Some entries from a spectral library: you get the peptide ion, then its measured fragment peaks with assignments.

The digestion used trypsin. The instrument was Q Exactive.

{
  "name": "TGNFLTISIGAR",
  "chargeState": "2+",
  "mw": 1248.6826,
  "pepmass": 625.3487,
  "mz_values": [175.119, 186.123, 202.082, 204.134, 213.088, 221.095, 229.093, 234.123, 251.103, 270.182, 273.119, 279.097, 288.119, 300.156, 303.177, 317.218, 319.140, 342.177, 375.168, 392.193, 414.235, 416.262, 416.288, 420.188, 455.262, 484.246, 488.250, 503.293, 506.262, 516.247, 586.393, 616.379, 674.320, 697.324, 697.423, 710.341, 711.378, 715.436, 717.426, 740.318, 779.365, 793.372, 812.501, 816.484, 830.510, 839.392, 851.463, 887.391, 927.518, 930.432, 977.578, 986.460, 1008.519, 1043.518, 1082.517, 1114.554, 1227.566, 1245.572, 1277.610, 1364.646, 1374.627, 1392.638, 1527.716, 1555.707],
  "intensity_values": [31, 24, 42, 139, 42, 51, 53, 46, 30, 45, 184, 27, 25, 31, 36, 196, 28, 70, 35, 69, 26, 34, 120, 66, 35, 65, 121, 244, 58, 54, 259, 280, 39, 38, 27, 35, 27, 150, 999, 95, 39, 47, 29, 211, 730, 72, 45, 67, 45, 104, 319, 26, 45, 78, 53, 26, 104, 724, 23, 408, 36, 258, 59, 40],
  "assignment": ["y_1", "", "", "", "", "", "", "", "", "", "b_3", "", "", "", "y_3", "", "internal-GNF", "", "", "a_4", "", "y_4", "", "b_4", "", "", "", "y_5", "", "b_5-NH3", "", "y_6", "", "", "", "", "", "", "y_7", "", "", "", "y_8-H2O", "", "y_8", "", "", "", "", "", "y_9", "", "", "", "", "", "", "", "", "", "", "", "", ""]
}
Confidence: 0.99

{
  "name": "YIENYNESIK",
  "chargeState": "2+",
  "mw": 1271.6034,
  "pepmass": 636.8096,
  "mz_values": [91.055, 119.049, 120.081, 129.102, 130.086, 136.076, 147.113, 173.129, 201.123, 204.139, 215.139, 226.083, 229.118, 243.134, 244.093, 249.160, 250.119, 260.197, 262.140, 277.155, 278.114, 294.182, 313.114, 331.125, 347.229, 361.151, 389.146, 392.156, 407.157, 409.208, 426.197, 441.141, 458.261, 459.150, 476.178, 476.272, 486.162, 494.189, 503.188, 504.171, 521.199, 573.286, 590.314, 615.206, 632.231, 633.218, 650.242, 684.226, 685.211, 702.237, 719.259, 720.251, 737.274, 753.378, 815.318, 832.342, 850.405, 867.422, 878.388, 961.426, 978.454, 996.463, 1007.428, 1109.549],
  "intensity_values": [30, 26, 22, 55, 42, 999, 103, 17, 33, 24, 28, 34, 25, 29, 90, 939, 18, 39, 28, 122, 65, 25, 51, 33, 126, 19, 28, 15, 57, 58, 23, 23, 48, 18, 28, 80, 18, 17, 25, 28, 39, 19, 134, 17, 38, 31, 34, 17, 19, 30, 33, 18, 24, 154, 28, 33, 27, 230, 18, 23, 153, 622, 26, 73],
  "assignment": ["", "", "", "y_1-H2O", "y_1-NH3", "imm. Y", "y_1", "internal-SI-CO", "internal-SI", "", "internal-IE-CO", "internal-EN-H2O", "", "internal-IE", "internal-EN", "a_2", "internal-NY-CO", "y_2", "", "b_2", "internal-NY", "", "internal-NES-H2O", "internal-NES", "y_3", "", "internal-ENY-H2O", "internal-NYN", "internal-ENY", "", "", "", "y_4-H2O", "", "", "y_4", "", "internal-YNES", "", "", "internal-ENYN", "y_5-NH3", "y_5", "", "", "", "", "", "", "", "", "", "", "y_6", "", "", "", "y_7", "", "", "y_8-H2O", "y_8", "", "y_9"]
}
Confidence: 0.99